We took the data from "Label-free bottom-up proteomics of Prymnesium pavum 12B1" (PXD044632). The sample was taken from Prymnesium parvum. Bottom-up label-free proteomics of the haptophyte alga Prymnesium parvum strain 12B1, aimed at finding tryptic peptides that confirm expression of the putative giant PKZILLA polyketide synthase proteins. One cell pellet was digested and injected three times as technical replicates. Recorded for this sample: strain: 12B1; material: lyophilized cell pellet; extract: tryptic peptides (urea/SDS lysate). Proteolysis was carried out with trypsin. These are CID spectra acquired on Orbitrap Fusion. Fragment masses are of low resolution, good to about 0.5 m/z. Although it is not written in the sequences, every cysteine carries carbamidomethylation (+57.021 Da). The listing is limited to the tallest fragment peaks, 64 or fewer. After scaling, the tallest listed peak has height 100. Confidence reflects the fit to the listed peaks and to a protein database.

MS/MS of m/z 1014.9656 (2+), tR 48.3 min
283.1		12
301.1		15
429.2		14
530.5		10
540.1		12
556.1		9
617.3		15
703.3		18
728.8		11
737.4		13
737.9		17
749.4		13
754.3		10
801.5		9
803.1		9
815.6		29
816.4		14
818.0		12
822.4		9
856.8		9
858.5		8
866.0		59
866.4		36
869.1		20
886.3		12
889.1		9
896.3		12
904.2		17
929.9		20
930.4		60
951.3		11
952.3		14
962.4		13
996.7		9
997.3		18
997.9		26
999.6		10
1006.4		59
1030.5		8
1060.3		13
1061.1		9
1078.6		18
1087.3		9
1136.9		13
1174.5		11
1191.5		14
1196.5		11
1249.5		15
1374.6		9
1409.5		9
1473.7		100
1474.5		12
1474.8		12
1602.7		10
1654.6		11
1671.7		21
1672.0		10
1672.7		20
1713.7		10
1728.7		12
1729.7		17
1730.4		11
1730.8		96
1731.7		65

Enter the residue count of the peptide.
The peptide is 20 residues long.

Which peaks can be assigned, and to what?
m/z 301.1: y3
m/z 429.2: y5
m/z 617.3: y7
m/z 1191.5: y11
m/z 1473.7: y15
m/z 737.4: y15++
m/z 1730.8: y17
m/z 866.0: y17++
m/z 930.4: y18++
m/z 952.3: b10
m/z 1671.7: b16
m/z 1728.7: b17
m/z 283.1: y3-H2O
m/z 1174.5: y11-NH3
m/z 1713.7: y17-NH3
m/z 749.4: b8-H2O
m/z 1654.6: b16-NH3
m/z 1006.4: prec-H2O++
m/z 1474.5: y15 isotope
m/z 1731.7: y17 isotope

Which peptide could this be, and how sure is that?
GLKPCPGGANNCWSTAGPGK
Estimated confidence: 0.99

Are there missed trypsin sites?
Count: 0.

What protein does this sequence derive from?
4a-hydroxytetrahydrobiopterin dehydratase (AB1Y20_013313, A0AB34INY4), residues 47 to 66.